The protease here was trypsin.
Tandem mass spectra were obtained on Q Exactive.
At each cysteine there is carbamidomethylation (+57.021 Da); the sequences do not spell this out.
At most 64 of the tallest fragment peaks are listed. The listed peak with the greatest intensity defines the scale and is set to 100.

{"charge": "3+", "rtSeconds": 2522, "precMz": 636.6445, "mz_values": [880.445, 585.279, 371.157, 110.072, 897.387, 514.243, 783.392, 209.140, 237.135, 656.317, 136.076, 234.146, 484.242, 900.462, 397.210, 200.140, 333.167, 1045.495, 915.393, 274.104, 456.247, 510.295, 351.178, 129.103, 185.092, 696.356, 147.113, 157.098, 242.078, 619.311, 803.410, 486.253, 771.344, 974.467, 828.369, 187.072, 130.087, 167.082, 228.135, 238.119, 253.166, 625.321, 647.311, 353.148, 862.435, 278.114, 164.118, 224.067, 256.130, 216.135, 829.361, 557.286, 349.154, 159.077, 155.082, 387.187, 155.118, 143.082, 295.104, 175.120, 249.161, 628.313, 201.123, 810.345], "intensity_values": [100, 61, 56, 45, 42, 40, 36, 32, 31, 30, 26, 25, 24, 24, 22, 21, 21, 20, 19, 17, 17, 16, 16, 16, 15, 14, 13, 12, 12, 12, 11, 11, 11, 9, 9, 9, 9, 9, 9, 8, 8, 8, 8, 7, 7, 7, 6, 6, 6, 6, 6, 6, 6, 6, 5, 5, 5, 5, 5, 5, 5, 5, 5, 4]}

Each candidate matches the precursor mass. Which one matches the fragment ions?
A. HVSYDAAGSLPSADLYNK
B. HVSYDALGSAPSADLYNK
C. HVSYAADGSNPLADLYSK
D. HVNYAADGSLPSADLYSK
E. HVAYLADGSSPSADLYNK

Answer: D
b and y ions that find a matching peak: 2 for A, 2 for B, 7 for C, 16 for D and 2 for E.

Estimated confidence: almost certain
Peak identities:
mz,ion
110.072,imm(H)
129.103,y(1)-H2O
130.087,y(1)-NH3
136.076,imm(Y)
143.082,int AA
147.113,y(1)
157.098,int PS-CO
159.077,int SA
167.082,int PS-H2O
185.092,int PS
187.072,int AD
201.123,int SL
209.140,a(2)
216.135,y(2)-H2O
234.146,y(2)
237.135,b(2)
238.119,int PSA-H2O
256.130,int PSA
274.104,int SAD
278.114,int NY
333.167,b(3)-H2O
349.154,int NYA
351.178,b(3)
371.157,int PSAD
387.187,int SADL
397.210,y(3)
484.242,int PSADL
510.295,y(4)
514.243,b(4)
557.286,a(5)
585.279,b(5)
625.321,y(5)
656.317,b(6)
696.356,y(6)
771.344,b(7)
783.392,y(7)
828.369,b(8)
862.435,y(8)-H2O
880.445,y(8)
897.387,b(9)-H2O
915.393,b(9)